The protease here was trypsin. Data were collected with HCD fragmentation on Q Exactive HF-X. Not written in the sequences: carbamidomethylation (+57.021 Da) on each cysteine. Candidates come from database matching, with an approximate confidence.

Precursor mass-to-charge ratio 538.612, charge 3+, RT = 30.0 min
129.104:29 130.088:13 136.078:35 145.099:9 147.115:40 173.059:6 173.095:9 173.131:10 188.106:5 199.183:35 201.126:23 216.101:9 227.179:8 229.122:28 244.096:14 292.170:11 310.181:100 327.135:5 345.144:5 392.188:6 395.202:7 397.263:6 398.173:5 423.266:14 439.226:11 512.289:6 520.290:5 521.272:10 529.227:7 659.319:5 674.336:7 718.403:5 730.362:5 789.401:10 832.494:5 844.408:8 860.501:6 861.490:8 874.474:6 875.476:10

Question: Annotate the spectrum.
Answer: 147.115 [y1], 397.263 [y3], 512.289 [y4], 659.319 [y5], 730.362 [y6], 844.408 [y7], 227.179 [b2], 129.104 [y1-H2O], 130.088 [y1-NH3], 199.183 [a2], 244.096 [DGA internal], 345.144 [DGAT internal]

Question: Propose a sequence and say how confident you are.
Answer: IIDGATAQNAM[+15.9949]N[+0.9840]HIK [0.98]